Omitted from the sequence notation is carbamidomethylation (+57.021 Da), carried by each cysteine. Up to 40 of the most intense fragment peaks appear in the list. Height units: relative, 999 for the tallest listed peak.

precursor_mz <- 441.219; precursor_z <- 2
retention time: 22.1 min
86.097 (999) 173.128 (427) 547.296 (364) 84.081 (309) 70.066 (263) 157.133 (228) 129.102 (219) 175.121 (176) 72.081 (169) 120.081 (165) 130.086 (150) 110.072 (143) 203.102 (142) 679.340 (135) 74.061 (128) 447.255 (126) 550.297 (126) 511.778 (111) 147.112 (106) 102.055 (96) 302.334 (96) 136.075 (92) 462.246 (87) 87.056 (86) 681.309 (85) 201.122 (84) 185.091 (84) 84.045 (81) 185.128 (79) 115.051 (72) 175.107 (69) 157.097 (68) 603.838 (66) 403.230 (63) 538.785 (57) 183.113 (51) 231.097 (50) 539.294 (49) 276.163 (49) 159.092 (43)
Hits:
#1 TTEFLDR, 0.90
Intensity explained: 38%
Annotated peaks: 74.061 a1 | 84.045 E-H2O immonium | 86.097 L/I immonium | 102.055 E immonium | 120.081 F immonium | 175.107 a2 | 175.121 y1 | 185.091 b2-H2O | 203.102 b2 | 403.230 y3 | 550.297 y4 | 679.340 y5

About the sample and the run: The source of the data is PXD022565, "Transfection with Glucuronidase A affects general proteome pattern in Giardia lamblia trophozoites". This sample is of Giardia duodenalis assemblage B origin. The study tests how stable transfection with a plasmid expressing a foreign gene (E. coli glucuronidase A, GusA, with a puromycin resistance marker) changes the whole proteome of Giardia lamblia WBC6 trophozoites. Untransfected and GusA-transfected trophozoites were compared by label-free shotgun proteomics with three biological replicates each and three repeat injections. Experimental condition: strain: WBC6; material: trophozoites; genotype: wild type (untransfected); medium: modified TYI-S-33. Proteins were proteolysed with trypsin. MS/MS on Q Exactive HF, fragmentation by HCD.